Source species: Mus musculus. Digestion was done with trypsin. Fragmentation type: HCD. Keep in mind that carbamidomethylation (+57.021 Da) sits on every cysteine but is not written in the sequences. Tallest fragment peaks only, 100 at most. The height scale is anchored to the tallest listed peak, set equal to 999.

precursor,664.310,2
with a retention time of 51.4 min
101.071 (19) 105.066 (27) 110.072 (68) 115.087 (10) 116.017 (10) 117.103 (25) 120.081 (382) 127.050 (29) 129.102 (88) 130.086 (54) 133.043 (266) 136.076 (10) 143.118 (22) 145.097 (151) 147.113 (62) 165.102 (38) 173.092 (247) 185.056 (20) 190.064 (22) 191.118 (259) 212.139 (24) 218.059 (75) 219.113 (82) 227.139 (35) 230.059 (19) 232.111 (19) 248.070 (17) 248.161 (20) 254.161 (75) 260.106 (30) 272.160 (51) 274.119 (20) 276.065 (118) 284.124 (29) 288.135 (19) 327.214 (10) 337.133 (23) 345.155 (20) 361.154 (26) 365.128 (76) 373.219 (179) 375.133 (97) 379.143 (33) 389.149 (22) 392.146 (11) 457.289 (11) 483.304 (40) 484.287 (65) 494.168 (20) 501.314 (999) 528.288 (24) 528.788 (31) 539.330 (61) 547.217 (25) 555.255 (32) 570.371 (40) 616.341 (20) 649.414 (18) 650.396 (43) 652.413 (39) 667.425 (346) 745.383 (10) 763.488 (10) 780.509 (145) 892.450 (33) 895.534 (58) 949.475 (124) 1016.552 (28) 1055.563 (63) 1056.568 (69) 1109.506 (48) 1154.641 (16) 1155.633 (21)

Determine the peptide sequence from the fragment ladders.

Neutral mass 1326.605 Da (precursor m/z 664.310, 2+).

The y ions, taken from the C-terminus, build up from water plus a proton (19.018):
y1 147.113: +128.095 = K
y2 248.161: +101.048 = T
y4 501.314: +253.153 = a gap that may be P + R (this step gives no order)
y5 616.341: +115.027 = D
y6 745.383: +129.042 = E
y7 892.450: +147.067 = F
y8 949.475: +57.025 = G
y9 1109.506: +160.031 = C(+57.02)
Beyond the last y ion, up to the whole peptide (MH+): 218.11 = a gap that may be A + F (this step gives no order)

Series: b; read from: N-terminus; start: a proton (1.007):
b2 219.113: +218.106 = a gap that may be A + F (this step gives no order)
b3 379.143: +160.030 = C(+57.02)

Together the steps give [gap 218.106]CGFED[gap 253.153]TK, with each open stretch written as its mass.

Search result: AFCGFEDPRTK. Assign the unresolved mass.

Gap 218.106 -> AF (218.106)
Gap 253.153 -> PR (253.154)
The whole peptide comes to 1326.603 Da, against 1326.605 measured.

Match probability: 0.99
Peak identities: y1 147.113, y2 248.161, y4 501.314, y5 616.341, y6 745.383, y7 892.450, y8 949.475, y9 1109.506, y9^2 555.255, b2 219.113, b3 379.143, y1-18 129.102, y1-17 130.086, y4-18 483.304, y4-17 484.287, a2 191.118, int(CG-28) 190.064, int(CG) 218.059, int(PR) 254.161, int(FCG) 365.128, int(FED) 392.146, int(CGFE) 494.168, imm. F 120.081, imm. C(cam) 133.043
Probable co-eluting peptide: TAVCDIPPRGLK [z=2] - b2 173.092, b3 272.160, b5 547.217, y5 570.371, y6 667.425, y7 780.509, y8 895.534, y9 1055.563, y10 1154.641